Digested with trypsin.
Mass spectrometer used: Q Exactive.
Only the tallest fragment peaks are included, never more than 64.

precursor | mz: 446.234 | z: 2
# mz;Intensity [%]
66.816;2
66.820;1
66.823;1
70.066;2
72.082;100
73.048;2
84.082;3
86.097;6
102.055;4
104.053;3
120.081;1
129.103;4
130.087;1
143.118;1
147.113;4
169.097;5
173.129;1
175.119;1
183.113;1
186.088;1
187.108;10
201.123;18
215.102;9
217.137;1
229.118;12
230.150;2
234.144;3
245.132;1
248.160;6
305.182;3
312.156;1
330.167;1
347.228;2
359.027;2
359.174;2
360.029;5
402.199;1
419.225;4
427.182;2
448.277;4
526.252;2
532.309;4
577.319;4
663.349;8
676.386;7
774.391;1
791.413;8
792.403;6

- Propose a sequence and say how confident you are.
  VEMLNASK (99%)

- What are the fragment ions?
  y1 147.113 | y2 234.144 | y3 305.182 | y4 419.225 | y5 532.309 | y6 663.349 | b2 229.118 | y1-H2O 129.103 | y1-NH3 130.087 | y4-NH3 402.199 | a2 201.123 | int NA 186.088 | int ML-CO 217.137 | int ML 245.132 | int MLN 359.174 | imm. V 72.082 | imm. K-NH3 84.082 | imm. L/I 86.097 | imm. E 102.055 | imm. M 104.053
Likely also present: VDVETVTK (2+), giving b2 215.102 | y2 248.160 | y3 347.228 | y4 448.277 | y5 577.319 | y6 676.386 | y7 791.413